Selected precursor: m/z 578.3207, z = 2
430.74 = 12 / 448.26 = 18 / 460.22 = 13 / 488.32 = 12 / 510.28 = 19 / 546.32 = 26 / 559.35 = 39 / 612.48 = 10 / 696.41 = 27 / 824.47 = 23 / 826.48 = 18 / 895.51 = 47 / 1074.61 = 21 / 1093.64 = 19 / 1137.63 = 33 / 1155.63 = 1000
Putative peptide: M[Oxidation]LAQHAVK[hydroxyisobutyryl]R - 0.40; else other - 0.60
Assignments:
430.74 = 12 "unknown" / 448.26 = 18 "y(7)++" / 460.22 = 13 "b(4)+" / 488.32 = 12 "y(3)+" / 510.28 = 19 "unknown" / 546.32 = 26 "precursor-CH4SO++" / 559.35 = 39 "y(4)+" / 612.48 = 10 "unknown" / 696.41 = 27 "y(5)+" / 824.47 = 23 "y(6)+" / 826.48 = 18 "unknown" / 895.51 = 47 "y(7)+" / 1074.61 = 21 "unknown" / 1093.64 = 19 "unknown" / 1137.63 = 33 "unknown" / 1155.63 = 1000 "precursor+"

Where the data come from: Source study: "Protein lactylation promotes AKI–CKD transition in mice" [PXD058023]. Species of origin: Mus musculus. Sample details: material: kidney. Protease: trypsin. Note that the instrument was timsTOF Pro. Note that fragments of known charge are reported as if singly charged.